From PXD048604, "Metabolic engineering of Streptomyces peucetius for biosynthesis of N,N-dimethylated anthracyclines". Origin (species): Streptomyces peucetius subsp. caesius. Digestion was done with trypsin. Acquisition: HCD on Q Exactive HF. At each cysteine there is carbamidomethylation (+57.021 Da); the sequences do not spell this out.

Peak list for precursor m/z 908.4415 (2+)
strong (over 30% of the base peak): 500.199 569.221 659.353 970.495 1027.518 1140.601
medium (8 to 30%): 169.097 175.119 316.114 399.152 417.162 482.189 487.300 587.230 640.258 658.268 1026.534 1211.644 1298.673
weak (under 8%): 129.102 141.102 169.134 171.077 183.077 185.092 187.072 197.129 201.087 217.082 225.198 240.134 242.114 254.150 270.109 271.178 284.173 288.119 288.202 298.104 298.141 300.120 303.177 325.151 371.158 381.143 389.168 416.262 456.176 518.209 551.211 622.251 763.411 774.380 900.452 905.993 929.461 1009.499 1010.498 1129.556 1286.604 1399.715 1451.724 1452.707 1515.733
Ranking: {"(ac)-SADTTSAIGPVDGDAQLR": 0.99}
Modified residues: acetylation on the N-terminus
Elemental formula: C74H122N22O31
Precursor error: +2.1 ppm
Explained intensity: 73%
Bonds covered: 14 of 17
Residues the ladder does not order: S1-A2, P10-V11, G13-D14
Fragment annotation: internal PV-CO 169.13, y1 175.12, b2-H2O 183.08, internal AD 187.07, internal PV 197.13, b2 201.09, internal DT 217.08, internal GPV 254.15, y2-NH3 271.18, a3 288.12, y2 288.20, b3-H2O 298.10, b3 316.11, a4 389.17, b4-H2O 399.15, y3 416.26, b4 417.16, y4 487.30, b5-H2O 500.20, b5 518.21, b6-H2O 587.23, b7-H2O 658.27, y6 659.35, y7 774.38, y9 970.50, y10-H2O 1009.50, y10-NH3 1010.50, y10 1027.52, y11 1140.60, y12 1211.64, y13 1298.67, y14 1399.72